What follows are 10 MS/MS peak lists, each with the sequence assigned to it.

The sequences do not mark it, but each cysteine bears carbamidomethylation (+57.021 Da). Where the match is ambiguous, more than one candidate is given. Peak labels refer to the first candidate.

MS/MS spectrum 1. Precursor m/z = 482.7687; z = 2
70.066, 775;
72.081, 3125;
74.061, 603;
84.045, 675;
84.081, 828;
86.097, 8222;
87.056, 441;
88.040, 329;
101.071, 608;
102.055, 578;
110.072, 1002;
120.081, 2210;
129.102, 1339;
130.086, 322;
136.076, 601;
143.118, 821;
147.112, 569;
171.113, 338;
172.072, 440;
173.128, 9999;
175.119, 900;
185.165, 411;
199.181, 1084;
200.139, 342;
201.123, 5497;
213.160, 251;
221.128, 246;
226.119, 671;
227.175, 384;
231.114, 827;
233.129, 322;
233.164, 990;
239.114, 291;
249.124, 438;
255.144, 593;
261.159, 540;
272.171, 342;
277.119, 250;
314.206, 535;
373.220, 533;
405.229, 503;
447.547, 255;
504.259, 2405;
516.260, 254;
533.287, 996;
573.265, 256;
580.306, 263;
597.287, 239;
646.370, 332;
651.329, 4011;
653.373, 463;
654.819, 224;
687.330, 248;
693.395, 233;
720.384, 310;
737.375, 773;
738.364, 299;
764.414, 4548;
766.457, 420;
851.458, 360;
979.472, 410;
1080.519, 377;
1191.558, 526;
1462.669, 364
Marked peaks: 70.066 -> immonium P | 72.081 -> immonium V | 74.061 -> a(1) | 86.097 -> immonium L/I | 120.081 -> immonium F | 173.128 -> a(2) | 175.119 -> y(1) | 185.165 -> internal VI-CO | 201.123 -> b(2) | 213.160 -> internal VI | 233.164 -> internal IF-CO | 255.144 -> y(2)-NH3 | 261.159 -> internal IF | 272.171 -> y(2) | 314.206 -> b(3) | 373.220 -> y(3) | 504.259 -> y(4) | 651.329 -> y(5) | 764.414 -> y(6)
Likeliest peptide: TVIFMTPR, probability 99%
Modified residues: none
Chemical formula: C44H73N11O11S
Explained intensity: 68%
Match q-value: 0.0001

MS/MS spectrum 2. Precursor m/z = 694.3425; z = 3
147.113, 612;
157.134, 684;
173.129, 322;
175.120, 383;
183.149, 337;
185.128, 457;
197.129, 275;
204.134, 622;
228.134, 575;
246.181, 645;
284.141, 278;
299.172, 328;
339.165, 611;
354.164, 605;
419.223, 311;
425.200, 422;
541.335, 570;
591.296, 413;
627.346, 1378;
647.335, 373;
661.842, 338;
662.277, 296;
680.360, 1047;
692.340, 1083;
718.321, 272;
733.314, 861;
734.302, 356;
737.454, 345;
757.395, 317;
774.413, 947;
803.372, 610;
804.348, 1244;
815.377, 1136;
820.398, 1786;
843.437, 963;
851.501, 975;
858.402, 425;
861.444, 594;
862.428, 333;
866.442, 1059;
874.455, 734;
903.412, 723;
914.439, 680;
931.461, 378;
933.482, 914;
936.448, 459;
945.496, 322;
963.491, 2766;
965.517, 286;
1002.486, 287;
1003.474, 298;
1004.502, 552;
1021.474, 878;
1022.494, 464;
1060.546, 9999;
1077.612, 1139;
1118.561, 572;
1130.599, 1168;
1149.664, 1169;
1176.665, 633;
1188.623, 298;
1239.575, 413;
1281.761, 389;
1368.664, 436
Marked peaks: 147.113 -> y(1) | 228.134 -> internal IN | 246.181 -> y(2) | 284.141 -> internal PW | 299.172 -> internal INA | 627.346 -> b(6) | 680.360 -> y(6) | 718.321 -> internal PWFSAE | 774.413 -> b(7) | 843.437 -> b(8)-H2O | 861.444 -> b(8) | 866.442 -> y(7) | 963.491 -> y(8) | 1003.474 -> b(9)-H2O | 1021.474 -> b(9) | 1060.546 -> y(9)
Likeliest peptide: KINAAEFSCPPWFSAEVK, probability 99%
Modified residues: only the fixed ones
Chemical formula: C96H141N23O27S
Explained intensity: 44%
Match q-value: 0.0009

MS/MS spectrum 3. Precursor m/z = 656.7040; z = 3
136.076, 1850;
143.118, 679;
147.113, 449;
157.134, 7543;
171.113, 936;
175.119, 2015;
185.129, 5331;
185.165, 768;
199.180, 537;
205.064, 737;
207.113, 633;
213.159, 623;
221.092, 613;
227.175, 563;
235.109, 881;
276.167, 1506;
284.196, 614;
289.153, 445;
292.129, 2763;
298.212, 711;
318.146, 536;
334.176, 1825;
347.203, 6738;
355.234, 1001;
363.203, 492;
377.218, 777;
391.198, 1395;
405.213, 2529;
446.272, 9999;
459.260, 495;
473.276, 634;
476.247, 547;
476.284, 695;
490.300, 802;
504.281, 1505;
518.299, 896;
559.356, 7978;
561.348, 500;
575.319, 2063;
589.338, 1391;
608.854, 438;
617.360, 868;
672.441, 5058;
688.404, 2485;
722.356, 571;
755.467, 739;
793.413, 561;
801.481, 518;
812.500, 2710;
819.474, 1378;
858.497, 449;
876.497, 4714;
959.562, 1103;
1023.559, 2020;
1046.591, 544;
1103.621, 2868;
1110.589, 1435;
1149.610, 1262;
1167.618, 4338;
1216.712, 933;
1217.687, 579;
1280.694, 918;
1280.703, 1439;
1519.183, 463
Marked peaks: 136.076 -> immonium Y | 143.118 -> internal LG-CO | 157.134 -> a(2) | 171.113 -> internal LG | 175.119 -> y(1) | 185.129 -> b(2) | 185.165 -> internal VL-CO | 199.180 -> internal IL-CO | 205.064 -> internal GM[Oxidation] | 207.113 -> internal YA-CO | 213.159 -> internal VL | 221.092 -> internal GY | 227.175 -> internal IL | 235.109 -> internal YA | 276.167 -> y(2) | 284.196 -> internal ILG | 292.129 -> internal GYA | 298.212 -> b(3) | 318.146 -> internal GM[Oxidation]L | 334.176 -> internal LGY | 347.203 -> y(3) | 355.234 -> b(4) | 391.198 -> internal GYAV | 405.213 -> internal LGYA | 446.272 -> y(4) | 473.276 -> internal M[Oxidation]LLV | 490.300 -> a(5) | 518.299 -> b(5) | 559.356 -> y(5) | 589.338 -> b(6) | 672.441 -> y(6) | 688.404 -> b(7) | 801.481 -> b(8) | 812.500 -> y(8)-CH4SO | 819.474 -> y(7) | 876.497 -> y(8) | 959.562 -> y(9)-CH4SO | 1023.559 -> y(9) | 1103.621 -> y(11)-CH4SO | 1110.589 -> y(10) | 1167.618 -> y(11) | 1216.712 -> y(12)-CH4SO | 1280.703 -> y(12)
Likeliest peptide: AILGYAVLGSFGM[Oxidation]LLVATR, probability 99%
Modified residues: oxidation on M13
Chemical formula: C91H150N22O24S
Explained intensity: 86%
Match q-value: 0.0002

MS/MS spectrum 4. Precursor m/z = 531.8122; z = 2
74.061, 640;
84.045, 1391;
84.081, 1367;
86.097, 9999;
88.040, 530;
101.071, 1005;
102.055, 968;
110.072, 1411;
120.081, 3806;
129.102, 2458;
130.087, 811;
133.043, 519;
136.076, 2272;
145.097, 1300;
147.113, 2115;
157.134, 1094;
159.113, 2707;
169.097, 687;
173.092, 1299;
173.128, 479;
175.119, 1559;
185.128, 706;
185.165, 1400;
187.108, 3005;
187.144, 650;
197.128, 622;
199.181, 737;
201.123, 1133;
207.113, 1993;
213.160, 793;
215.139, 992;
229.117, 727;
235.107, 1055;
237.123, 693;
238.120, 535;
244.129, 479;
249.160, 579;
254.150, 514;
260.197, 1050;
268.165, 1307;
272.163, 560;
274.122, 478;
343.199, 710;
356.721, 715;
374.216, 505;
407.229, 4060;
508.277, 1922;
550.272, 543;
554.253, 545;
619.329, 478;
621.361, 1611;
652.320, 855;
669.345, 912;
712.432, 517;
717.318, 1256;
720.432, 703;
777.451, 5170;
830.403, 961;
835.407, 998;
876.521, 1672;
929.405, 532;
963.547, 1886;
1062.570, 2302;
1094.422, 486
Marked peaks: 74.061 -> immonium T | 84.081 -> immonium K-NH3 | 86.097 -> immonium L/I | 129.102 -> y(1)-H2O | 130.087 -> y(1)-NH3 | 136.076 -> immonium Y | 147.113 -> y(1) | 159.113 -> a(2) | 169.097 -> b(2)-H2O | 185.165 -> internal VI-CO | 187.108 -> b(2) | 187.144 -> internal IT-CO | 197.128 -> internal IT-H2O | 213.160 -> internal VI | 215.139 -> internal IT | 244.129 -> internal SVG | 268.165 -> b(3)-H2O | 343.199 -> b(4) | 407.229 -> y(3) | 508.277 -> y(4) | 621.361 -> y(5) | 720.432 -> y(6) | 777.451 -> y(7) | 876.521 -> y(8) | 963.547 -> y(9)
Likeliest peptide: VSVGVITPYK, probability 99%
Modified residues: none
Chemical formula: C50H83N11O14
Explained intensity: 57%
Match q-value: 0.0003

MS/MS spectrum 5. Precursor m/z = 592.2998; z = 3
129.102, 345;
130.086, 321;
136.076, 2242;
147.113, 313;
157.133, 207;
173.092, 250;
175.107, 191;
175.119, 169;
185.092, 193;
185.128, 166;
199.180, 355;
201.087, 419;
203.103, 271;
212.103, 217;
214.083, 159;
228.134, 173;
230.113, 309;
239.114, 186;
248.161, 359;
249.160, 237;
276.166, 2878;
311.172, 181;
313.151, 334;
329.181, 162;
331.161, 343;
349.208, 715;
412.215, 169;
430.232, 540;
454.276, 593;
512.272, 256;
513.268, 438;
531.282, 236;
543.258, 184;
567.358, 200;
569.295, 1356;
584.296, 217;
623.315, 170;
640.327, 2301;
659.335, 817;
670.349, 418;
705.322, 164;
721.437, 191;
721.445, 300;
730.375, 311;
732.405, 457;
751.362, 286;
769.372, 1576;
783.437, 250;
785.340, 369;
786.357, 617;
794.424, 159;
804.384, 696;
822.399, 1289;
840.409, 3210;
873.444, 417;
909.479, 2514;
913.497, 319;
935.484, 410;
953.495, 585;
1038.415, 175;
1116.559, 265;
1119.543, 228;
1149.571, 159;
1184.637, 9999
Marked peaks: 129.102 -> y(1)-H2O | 130.086 -> y(1)-NH3 | 136.076 -> immonium Y | 147.113 -> y(1) | 157.133 -> internal LA-CO | 173.092 -> internal AE-CO | 175.107 -> y(3)++ | 185.092 -> b(2)-H2O | 185.128 -> internal LA | 201.087 -> internal AE | 203.103 -> b(2) | 212.103 -> internal TQ-H2O | 228.134 -> internal QV | 230.113 -> internal TQ | 248.161 -> y(2) | 311.172 -> internal TQV-H2O | 313.151 -> b(3)-H2O | 329.181 -> internal TQV | 331.161 -> b(3) | 349.208 -> y(3) | 412.215 -> b(4)-H2O | 430.232 -> b(4) | 512.272 -> y(4) | 513.268 -> b(5)-H2O | 531.282 -> b(5) | 569.295 -> y(5) | 640.327 -> y(6) | 659.335 -> b(6) | 751.362 -> y(7)-H2O | 769.372 -> y(7) | 804.384 -> b(7)-H2O | 822.399 -> b(7) | 840.409 -> y(8) | 935.484 -> b(8) | 953.495 -> y(9) | 1116.559 -> y(10)
Likeliest peptide: TTQVTQYLAEAGYTTK, probability 99%
Modified residues: none
Chemical formula: C78H123N19O28
Explained intensity: 50%
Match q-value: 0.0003

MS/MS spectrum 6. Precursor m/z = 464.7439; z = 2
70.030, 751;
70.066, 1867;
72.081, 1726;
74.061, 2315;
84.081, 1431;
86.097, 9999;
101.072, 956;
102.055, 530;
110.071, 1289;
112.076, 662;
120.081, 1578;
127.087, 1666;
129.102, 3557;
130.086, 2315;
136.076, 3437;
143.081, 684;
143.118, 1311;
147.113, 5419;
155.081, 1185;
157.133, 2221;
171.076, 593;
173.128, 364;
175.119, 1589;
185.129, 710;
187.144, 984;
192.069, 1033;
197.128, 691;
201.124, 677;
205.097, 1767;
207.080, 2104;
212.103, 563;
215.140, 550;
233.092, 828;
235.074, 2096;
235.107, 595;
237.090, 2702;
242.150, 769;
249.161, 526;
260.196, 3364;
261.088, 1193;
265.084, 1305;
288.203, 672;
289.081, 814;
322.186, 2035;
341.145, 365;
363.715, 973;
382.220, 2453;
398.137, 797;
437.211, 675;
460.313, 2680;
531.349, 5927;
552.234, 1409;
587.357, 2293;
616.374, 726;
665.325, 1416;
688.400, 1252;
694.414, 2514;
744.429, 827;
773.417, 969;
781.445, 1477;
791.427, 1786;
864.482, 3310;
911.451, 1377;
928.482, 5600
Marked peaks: 84.081 -> immonium K-NH3 | 86.097 -> immonium L/I | 129.102 -> y(1)-H2O | 130.086 -> y(1)-NH3 | 136.076 -> immonium Y | 147.113 -> y(1) | 171.076 -> b(2)-CH4SO | 207.080 -> a(2) | 235.074 -> b(2) | 260.196 -> y(2) | 382.220 -> y(7)-H2O++ | 398.137 -> b(3) | 460.313 -> y(4) | 531.349 -> y(5) | 694.414 -> y(6) | 781.445 -> y(7) | 928.482 -> precursor
Likeliest peptide: M[Oxidation]SYASILK, probability 99%
Modified residues: oxidation on M1
Chemical formula: C41H69N9O13S
Explained intensity: 50%
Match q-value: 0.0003

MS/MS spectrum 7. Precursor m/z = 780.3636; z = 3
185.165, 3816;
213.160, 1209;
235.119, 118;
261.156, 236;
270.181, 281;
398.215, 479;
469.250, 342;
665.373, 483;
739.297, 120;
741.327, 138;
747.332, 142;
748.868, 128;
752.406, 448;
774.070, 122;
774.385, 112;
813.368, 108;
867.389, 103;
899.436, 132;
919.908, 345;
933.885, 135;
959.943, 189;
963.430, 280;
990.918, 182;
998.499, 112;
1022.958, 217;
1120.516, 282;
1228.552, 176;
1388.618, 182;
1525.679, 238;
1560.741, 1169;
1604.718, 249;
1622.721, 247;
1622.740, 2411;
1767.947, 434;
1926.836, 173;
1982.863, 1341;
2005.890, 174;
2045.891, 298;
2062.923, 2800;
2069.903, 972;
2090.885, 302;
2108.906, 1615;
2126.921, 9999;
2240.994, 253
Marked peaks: 185.165 -> a(2) | 213.160 -> b(2) | 235.119 -> internal PH | 261.156 -> y(2) | 270.181 -> b(3) | 398.215 -> y(3) | 469.250 -> y(4) | 665.373 -> y(6) | 752.406 -> y(7) | 867.389 -> y(15)-H2O++ | 899.436 -> y(8) | 919.908 -> y(16)++ | 963.430 -> y(17)++ | 998.499 -> y(9) | 1120.516 -> y(21)++ | 1388.618 -> y(12) | 1525.679 -> y(13) | 1604.718 -> y(14)-H2O | 1622.740 -> y(14) | 1982.863 -> y(18) | 2005.890 -> y(19)-CH4SO | 2062.923 -> y(20)-CH4SO | 2069.903 -> y(19) | 2108.906 -> y(20)-H2O | 2126.921 -> y(20)
Likeliest peptide: VIGSGSSEPHCTEVM[Oxidation]SPVAHNK, probability 99%
Modified residues: oxidation on M15
Chemical formula: C96H155N29O35S2
Explained intensity: 86%
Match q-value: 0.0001

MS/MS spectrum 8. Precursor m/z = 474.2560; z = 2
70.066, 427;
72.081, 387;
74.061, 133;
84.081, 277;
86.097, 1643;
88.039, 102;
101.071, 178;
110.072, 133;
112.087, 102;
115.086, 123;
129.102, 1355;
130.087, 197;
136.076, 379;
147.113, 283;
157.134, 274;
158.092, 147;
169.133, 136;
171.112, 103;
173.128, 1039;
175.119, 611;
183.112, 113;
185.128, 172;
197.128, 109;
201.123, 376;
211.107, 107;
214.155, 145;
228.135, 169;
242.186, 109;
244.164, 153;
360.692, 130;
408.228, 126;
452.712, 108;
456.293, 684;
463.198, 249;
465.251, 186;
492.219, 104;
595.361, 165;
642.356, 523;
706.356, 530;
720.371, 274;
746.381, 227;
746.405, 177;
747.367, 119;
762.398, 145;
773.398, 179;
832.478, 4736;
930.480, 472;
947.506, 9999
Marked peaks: 70.066 -> immonium P | 86.097 -> immonium L/I | 88.039 -> a(1) | 112.087 -> immonium R-NH3 | 136.076 -> immonium Y | 158.092 -> y(1)-NH3 | 175.119 -> y(1) | 408.228 -> y(7)-NH3++ | 456.293 -> y(4) | 465.251 -> precursor-H2O++ | 492.219 -> b(4) | 595.361 -> y(5)-NH3 | 773.398 -> b(7) | 832.478 -> y(7) | 947.506 -> precursor
Likeliest peptide: DGYRPIAR, probability 85% or none of these, probability 15%
Modified residues: none
Chemical formula: C41H66N14O12
Explained intensity: 68%
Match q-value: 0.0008

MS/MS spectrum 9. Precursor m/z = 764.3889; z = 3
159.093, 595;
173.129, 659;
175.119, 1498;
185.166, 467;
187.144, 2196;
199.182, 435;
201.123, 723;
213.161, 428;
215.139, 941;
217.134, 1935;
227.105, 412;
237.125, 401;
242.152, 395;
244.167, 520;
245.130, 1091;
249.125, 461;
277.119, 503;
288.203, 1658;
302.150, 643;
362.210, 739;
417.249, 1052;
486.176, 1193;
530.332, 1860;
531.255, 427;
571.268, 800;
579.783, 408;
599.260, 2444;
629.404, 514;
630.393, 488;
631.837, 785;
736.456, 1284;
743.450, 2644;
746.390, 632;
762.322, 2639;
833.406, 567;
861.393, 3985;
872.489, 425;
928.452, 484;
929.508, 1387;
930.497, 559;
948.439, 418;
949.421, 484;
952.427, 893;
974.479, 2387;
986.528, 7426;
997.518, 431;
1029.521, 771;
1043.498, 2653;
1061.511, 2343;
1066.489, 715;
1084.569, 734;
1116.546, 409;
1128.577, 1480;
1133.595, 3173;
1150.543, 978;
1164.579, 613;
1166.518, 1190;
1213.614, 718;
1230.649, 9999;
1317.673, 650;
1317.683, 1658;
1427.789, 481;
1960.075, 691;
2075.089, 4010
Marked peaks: 173.129 -> internal LS-CO | 175.119 -> y(1) | 185.166 -> internal VL-CO | 201.123 -> internal LS | 213.161 -> internal VL | 217.134 -> internal PF-CO | 245.130 -> internal PF | 288.203 -> y(2) | 302.150 -> internal PFG | 417.249 -> y(3) | 486.176 -> b(4) | 530.332 -> y(4) | 531.255 -> b(9)++ | 571.268 -> a(5) | 579.783 -> b(10)++ | 599.260 -> b(5) | 629.404 -> y(5) | 743.450 -> y(6) | 762.322 -> b(6) | 861.393 -> b(7) | 872.489 -> y(7) | 929.508 -> y(8) | 974.479 -> b(8) | 986.528 -> y(9) | 1043.498 -> b(9)-H2O | 1061.511 -> b(9) | 1133.595 -> y(10) | 1213.614 -> y(11)-NH3 | 1230.649 -> y(11) | 1317.683 -> y(12)
Likeliest peptide: STCHIYVLSPFGGENVLEIR, probability 99%
Modified residues: only the fixed ones
Chemical formula: C102H159N27O31S
Explained intensity: 68%
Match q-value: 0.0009

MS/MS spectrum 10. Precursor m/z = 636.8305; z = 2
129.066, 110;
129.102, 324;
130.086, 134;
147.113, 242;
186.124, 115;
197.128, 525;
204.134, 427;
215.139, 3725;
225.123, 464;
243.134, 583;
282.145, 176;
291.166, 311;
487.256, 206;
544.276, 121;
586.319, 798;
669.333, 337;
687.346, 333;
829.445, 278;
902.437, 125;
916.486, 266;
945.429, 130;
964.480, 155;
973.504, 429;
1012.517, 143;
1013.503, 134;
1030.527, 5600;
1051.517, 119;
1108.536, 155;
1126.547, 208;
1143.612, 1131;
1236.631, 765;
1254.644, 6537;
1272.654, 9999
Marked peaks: 129.102 -> y(1)-H2O | 130.086 -> y(1)-NH3 | 147.113 -> y(1) | 186.124 -> y(2)-H2O | 204.134 -> y(2) | 215.139 -> a(2) | 225.123 -> b(2)-H2O | 243.134 -> b(2) | 282.145 -> b(3)-H2O | 291.166 -> y(3) | 487.256 -> y(10)++ | 586.319 -> y(6) | 669.333 -> b(7)-H2O | 687.346 -> b(7) | 829.445 -> y(8) | 916.486 -> y(9) | 964.480 -> b(10)-H2O | 973.504 -> y(10) | 1012.517 -> y(11)-H2O | 1013.503 -> y(11)-NH3 | 1030.527 -> y(11) | 1051.517 -> b(11)-H2O | 1108.536 -> b(12)-H2O | 1126.547 -> b(12) | 1143.612 -> y(12) | 1272.654 -> precursor
Likeliest peptide: EIGGSSRPPTSGK, probability 99%
Modified residues: none
Chemical formula: C52H89N17O20
Explained intensity: 76%
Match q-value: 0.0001

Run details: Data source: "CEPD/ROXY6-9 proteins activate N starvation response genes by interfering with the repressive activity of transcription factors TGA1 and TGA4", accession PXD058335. The origin of the sample is Arabidopsis thaliana. The protease used was trypsin. Data were collected on Q Exactive HF. Note that fragments of known charge are reported as if singly charged.